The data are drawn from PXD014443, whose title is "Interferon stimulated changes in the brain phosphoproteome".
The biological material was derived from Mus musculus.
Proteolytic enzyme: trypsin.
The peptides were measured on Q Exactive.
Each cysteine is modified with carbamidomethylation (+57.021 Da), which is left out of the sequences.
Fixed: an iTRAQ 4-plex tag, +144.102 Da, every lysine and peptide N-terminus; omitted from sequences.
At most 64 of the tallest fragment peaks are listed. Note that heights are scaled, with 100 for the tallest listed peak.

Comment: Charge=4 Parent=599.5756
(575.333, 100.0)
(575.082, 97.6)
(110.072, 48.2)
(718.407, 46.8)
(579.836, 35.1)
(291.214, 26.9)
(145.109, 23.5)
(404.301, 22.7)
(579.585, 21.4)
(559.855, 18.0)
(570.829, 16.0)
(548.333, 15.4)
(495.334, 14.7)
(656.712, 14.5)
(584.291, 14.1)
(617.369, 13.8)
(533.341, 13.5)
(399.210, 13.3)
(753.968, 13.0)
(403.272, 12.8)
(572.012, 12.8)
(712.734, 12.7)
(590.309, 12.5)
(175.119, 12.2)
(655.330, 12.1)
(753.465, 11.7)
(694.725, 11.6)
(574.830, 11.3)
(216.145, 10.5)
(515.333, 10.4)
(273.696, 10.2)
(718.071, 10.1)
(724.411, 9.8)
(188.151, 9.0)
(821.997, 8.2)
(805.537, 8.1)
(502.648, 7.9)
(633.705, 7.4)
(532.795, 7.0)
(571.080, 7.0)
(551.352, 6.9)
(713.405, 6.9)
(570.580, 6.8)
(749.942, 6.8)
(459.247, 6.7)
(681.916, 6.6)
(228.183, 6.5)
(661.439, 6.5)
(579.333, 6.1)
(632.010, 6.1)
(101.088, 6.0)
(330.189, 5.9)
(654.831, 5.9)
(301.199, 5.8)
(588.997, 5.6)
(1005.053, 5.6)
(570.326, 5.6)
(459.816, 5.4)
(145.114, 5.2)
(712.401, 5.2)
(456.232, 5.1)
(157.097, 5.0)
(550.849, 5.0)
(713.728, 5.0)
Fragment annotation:
- 291.214: y1 +K
- 404.301: y2 +L
- 533.341: y3 +E
- 805.537: y4 +K
- 403.272: y4^2
- 459.816: y5^2 +L
- 495.334: y6^2 +A
- 559.855: y7^2 +E
- 617.369: y8^2 +D
- 753.465: y9^2 +K
- 502.648: y9^3
- 821.997: y10^2 +H
- 548.333: y10^3
- 572.012: y11^3 +A
- 633.705: y13^3 +GQ
- 216.145: b1 +A
- 330.189: b2 +N
- 515.333: y3-18
- 550.849: y7-18^2
- 399.210: b3-98
- 456.232: b4-98
- 584.291: b5-98
- 655.330: b6-98
- 532.795: b8-98^2
- 590.309: b9-98^2
- 654.831: b10-98^2
- 188.151: a1
- 575.082: p-98^4
- 110.072: immonium H
- 145.109: cleaved tag
- 551.352: y7-18^2 iso1
- 575.333: p-98^4 iso1
- 753.968: y9^2 iso1
Ranked matches:
#1 ANS[Phospho]GQAHKDEALKELK (0.99)
Modifications: phosphorylation on S3 | Formula: C89[13C]12H172N27[15N]4O33P | Calculated mass: 2394.2755 Da | Intensity explained: 65% | Bond coverage: 14 of 15 | Source protein: Angiomotin-like protein 1 (Amotl1, Q9D4H4) | Position in protein: 251-266 | Organism: Mus musculus | Order not shown by the fragments: G4-Q5